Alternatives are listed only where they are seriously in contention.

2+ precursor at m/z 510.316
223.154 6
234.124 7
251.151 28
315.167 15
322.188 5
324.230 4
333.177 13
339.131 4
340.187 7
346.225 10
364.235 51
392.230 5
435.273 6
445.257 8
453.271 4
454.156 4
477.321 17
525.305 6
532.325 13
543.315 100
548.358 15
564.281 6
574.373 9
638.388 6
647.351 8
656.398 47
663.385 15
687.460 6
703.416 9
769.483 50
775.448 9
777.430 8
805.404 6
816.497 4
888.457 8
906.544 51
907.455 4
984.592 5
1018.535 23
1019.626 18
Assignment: LHLLPIEGK (very strong)
Chemical formula: C48H82N12O12
Calculated monoisotopic mass: 1018.6175 Da
Bonds covered: 7 of 8
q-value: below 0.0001
Observed mass: 1018.617 Da
Fragment annotation: 333.177 y3 | 543.315 y5 | 656.398 y6 | 769.483 y7 | 906.544 y8 | 251.151 b2 | 364.235 b3 | 477.321 b4 | 574.373 b5 | 687.460 b6 | 816.497 b7 | 315.167 y3-18 | 525.305 y5-18 | 638.388 y6-18 | 445.257 y8-17(2+) | 346.225 b3-18 | 223.154 a2 | 1019.626 precursor | 324.230 int LLP | 340.187 int PIE | 453.271 int LPIE

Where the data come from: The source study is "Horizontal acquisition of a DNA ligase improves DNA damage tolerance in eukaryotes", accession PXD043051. This sample is of Adineta vaga origin. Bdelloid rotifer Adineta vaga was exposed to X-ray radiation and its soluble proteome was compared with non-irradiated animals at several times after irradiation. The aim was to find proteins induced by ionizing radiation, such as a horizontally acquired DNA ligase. Recorded for this sample: material: whole animal soluble protein extract. Proteolytic enzyme: trypsin. Which instrument? timsTOF Pro.